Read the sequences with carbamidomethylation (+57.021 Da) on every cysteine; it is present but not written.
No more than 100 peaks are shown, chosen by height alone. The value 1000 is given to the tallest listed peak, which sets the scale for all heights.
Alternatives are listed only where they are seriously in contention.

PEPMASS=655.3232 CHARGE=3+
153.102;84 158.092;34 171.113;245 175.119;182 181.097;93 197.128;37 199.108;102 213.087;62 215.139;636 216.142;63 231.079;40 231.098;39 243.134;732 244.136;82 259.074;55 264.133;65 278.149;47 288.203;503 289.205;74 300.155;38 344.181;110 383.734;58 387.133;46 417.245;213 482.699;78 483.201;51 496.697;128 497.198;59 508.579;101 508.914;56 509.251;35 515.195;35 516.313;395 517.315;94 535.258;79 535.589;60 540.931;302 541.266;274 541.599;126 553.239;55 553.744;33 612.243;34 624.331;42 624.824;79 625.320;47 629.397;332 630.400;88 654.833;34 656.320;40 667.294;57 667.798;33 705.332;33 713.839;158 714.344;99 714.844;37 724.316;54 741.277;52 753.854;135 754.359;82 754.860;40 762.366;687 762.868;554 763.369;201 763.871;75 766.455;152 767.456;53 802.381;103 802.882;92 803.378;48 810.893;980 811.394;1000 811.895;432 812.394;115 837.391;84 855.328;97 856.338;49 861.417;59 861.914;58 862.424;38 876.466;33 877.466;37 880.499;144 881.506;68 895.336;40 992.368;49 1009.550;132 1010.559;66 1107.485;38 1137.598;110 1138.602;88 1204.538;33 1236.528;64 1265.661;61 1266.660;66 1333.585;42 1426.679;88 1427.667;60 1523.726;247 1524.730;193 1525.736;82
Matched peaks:
y1 175.119
y2 288.203
y3 417.245
y4 516.313
y5 629.397
y6 766.455
y6²⁺ 383.734
y7 880.499
y8 1009.550
y9 1137.598
y11 1426.679
y11²⁺ 713.839
y12 1523.726
y12²⁺ 762.366
y13²⁺ 810.893
y13³⁺ 540.931
y14²⁺ 861.417
b2 243.134
b3 344.181
y1-NH3 158.092
y10-H2O²⁺ 624.824
y11-NH3²⁺ 705.332
y12-NH3²⁺ 753.854
y13-NH3²⁺ 802.381
a2 215.139
int. TP-CO 171.113
int. TP-H2O 181.097
int. TP 199.108
int. ET-H2O 213.087
int. ET 231.098
int. PCQ[Deamidated] 387.133
int. PCQ[Deamidated]Q 515.195
int. PPCQ[Deamidated]Q 612.243
int. PPCQ[Deamidated]QE 741.277
a2 M+1 216.142
b2 M+1 244.136
y2 M+1 289.205
y4 M+1 517.315
y13³⁺ M+1 541.266
y13³⁺ M+2 541.599
y10-H2O²⁺ M+1 625.320
y5 M+1 630.400
y11²⁺ M+1 714.344
y11²⁺ M+2 714.844
y12-NH3²⁺ M+1 754.359
y12-NH3²⁺ M+2 754.860
y12²⁺ M+1 762.868
y12²⁺ M+2 763.369
y12²⁺ M+3 763.871
y6 M+1 767.456
y13-NH3²⁺ M+1 802.882
y13-NH3²⁺ M+2 803.378
y13²⁺ M+1 811.394
y13²⁺ M+2 811.895
y13²⁺ M+3 812.394
y14²⁺ M+1 861.914
y14²⁺ M+2 862.424
y7 M+1 881.506
y8 M+1 1010.559
y9 M+1 1138.602
y11 M+1 1427.667
y12 M+1 1524.730
y12 M+2 1525.736
Proposed sequence: IETPPCQ[Deamidated]QENHLVELR
Confidence: 0.90
Competing matches: IETPPCQQ[Deamidated]ENHLVELR (0.05)
Chemical formula: C83H134N24O29S | Calculated mass: 1962.9469 Da | Share of listed intensity explained: 85% | Backbone bonds with an ion: 13 of 15 | Stretches of unproven order: I1-E2, C6-Q7

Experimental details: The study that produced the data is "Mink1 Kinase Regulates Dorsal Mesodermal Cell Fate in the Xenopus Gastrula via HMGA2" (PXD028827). The sample originates from Xenopus tropicalis. Sample conditions: material: whole embryo lysate, soluble fraction; genotype: mink1 crispant; treatment: Cas9 with mink1 sgRNA injection; time: stage 11.5. The measurements were made on LTQ Orbitrap Elite.